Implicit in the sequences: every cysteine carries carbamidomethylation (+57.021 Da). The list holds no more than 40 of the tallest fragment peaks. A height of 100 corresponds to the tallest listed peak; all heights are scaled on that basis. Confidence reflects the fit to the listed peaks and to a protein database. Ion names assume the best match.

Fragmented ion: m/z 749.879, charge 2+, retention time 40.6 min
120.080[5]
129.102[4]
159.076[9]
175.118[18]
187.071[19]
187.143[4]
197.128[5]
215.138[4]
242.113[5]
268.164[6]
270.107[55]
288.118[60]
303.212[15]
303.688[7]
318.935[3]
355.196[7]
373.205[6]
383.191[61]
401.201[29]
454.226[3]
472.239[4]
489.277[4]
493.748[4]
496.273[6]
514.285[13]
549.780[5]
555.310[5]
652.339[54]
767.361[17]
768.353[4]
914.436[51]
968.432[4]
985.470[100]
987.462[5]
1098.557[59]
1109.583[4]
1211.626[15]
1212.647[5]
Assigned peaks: 175.12 [y1 +R] | 303.21 [y2 +K] | 489.28 [y4 +GE] | 652.34 [y5 +Y] | 767.36 [y6 +D] | 914.44 [y7 +F] | 985.47 [y8 +A] | 1098.56 [y9 +L] | 549.78 [y9^2] | 1211.63 [y10 +L] | 187.07 [b2 +DA] | 288.12 [b3 +T] | 401.20 [b4 +L] | 514.29 [b5 +L] | 968.43 [y8-17] | 270.11 [b3-18] | 383.19 [b4-18] | 496.27 [b5-18] | 159.08 [a2] | 373.21 [a4] | 187.14 [internal TL-28] | 197.13 [internal TL-18] | 215.14 [internal TL] | 120.08 [immonium F]
Proposed peptide: DATLLAFDYGEKR
How sure: confident, 99%
Alternative assignments: n/a
Modified residues: none; Explained intensity: 90%; Bond coverage: 10 of 12; Order taken from the database: D1-A2, G10-E11

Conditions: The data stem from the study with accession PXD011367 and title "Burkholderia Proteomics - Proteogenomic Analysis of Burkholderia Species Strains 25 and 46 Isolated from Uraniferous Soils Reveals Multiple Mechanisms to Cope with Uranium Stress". Material from Burkholderia sp. H5.7(2011) was analysed. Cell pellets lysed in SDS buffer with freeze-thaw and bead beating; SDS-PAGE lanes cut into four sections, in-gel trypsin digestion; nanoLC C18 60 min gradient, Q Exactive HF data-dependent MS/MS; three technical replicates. Sample conditions: strain: SRS-46; genome: SAMN08567954; material: cells; treatment: untreated (no uranium); dose: 0 µM uranium; time: 1 day; medium: 4 M medium with 0.04% yeast extract. Proteolysis: trypsin.